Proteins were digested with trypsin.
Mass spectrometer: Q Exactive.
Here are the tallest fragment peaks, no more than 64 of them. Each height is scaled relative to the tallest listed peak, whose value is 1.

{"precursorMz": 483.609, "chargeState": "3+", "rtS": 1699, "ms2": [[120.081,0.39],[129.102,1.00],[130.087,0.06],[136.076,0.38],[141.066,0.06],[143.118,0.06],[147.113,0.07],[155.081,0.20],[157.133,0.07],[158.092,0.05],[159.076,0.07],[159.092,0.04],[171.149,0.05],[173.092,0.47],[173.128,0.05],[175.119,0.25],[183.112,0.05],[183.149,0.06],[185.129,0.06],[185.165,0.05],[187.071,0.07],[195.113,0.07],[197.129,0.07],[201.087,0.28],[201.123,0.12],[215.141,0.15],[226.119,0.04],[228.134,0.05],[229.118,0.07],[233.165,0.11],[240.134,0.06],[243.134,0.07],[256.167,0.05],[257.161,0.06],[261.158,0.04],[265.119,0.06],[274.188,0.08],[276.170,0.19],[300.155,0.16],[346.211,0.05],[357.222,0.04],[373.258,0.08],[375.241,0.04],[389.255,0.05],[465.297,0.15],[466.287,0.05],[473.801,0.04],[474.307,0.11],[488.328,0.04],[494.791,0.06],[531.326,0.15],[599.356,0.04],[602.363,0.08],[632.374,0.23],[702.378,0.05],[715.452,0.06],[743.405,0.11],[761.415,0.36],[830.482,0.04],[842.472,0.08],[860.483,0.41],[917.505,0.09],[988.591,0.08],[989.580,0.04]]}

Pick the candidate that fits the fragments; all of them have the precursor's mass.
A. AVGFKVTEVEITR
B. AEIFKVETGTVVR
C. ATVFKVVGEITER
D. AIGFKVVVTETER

Candidate B, AEIFKVETGTVVR.

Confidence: almost certain, 99%
Peak assignments: y1 +R = 175.12; y2 +V = 274.19; y3 +V = 373.26; y4 +T = 474.31; y5 +G = 531.33; y6 +T = 632.37; y7 +E = 761.42; y8 +V = 860.48; y9 +K = 988.59; y9^2 = 494.79; b2 +AE = 201.09; y1-NH3 = 158.09; y2-NH3 = 257.16; y7-H2O = 743.41; y8-H2O = 842.47; a2 = 173.09; int TG-H2O = 141.07; int TG = 159.08; int TV-CO = 173.13; int TV-H2O = 183.11; int TV = 201.12; int EI-CO = 215.14; int VE = 229.12; int IF-CO = 233.17; int EI = 243.13; int IF = 261.16; int FK = 276.17; int FKV = 375.24; int IFK = 389.26; imm. F = 120.08